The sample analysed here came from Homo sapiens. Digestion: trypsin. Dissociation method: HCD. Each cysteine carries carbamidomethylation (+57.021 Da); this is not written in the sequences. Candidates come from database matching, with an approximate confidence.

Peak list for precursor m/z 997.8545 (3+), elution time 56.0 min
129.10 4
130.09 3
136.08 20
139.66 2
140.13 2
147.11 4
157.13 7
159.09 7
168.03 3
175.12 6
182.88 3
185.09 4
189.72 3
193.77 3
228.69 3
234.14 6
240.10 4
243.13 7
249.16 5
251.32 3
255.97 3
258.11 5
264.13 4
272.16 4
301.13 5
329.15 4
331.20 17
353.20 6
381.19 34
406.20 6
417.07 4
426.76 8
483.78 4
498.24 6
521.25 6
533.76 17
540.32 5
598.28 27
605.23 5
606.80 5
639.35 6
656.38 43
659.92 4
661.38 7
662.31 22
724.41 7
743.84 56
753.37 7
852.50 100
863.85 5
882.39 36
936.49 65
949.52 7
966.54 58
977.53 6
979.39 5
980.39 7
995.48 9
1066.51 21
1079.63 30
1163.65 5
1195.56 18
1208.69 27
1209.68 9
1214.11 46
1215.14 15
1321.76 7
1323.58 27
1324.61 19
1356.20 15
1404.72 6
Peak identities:
- 147.11: y1 +K
- 656.38: y6
- 852.50: y8 +PV
- 426.76: y8^2
- 966.54: y9 +N
- 483.78: y9^2
- 1079.63: y10 +I
- 540.32: y10^2
- 1208.69: y11 +E
- 1321.76: y12 +L
- 661.38: y12^2
- 1214.11: y21^2
- 936.49: y24^3 +PPW
- 129.10: y1-18
- 130.09: y1-17
- 639.35: y6-17
- 949.52: y9-17
- 157.13: a2
- 240.10: internal EQ-18
- 243.13: internal LE
- 258.11: internal EQ
- 329.15: internal QAE
- 381.19: internal PPW
- 406.20: internal YLE
- 753.37: internal PPWPQF
- 136.08: imm. Y
- 159.09: imm. W
Top candidate: ALPPWPQFNQAEQYLEINPVPRAGQK
Certainty: 0.90
Chemical formula: C138H207N37O38; Backbone bonds with an ion: 9 of 25; Observed mass: 2990.542 Da; Residues whose order the peaks leave open: A1-L2, P3-W5, P6-Y14, P19-V20, P21-Q25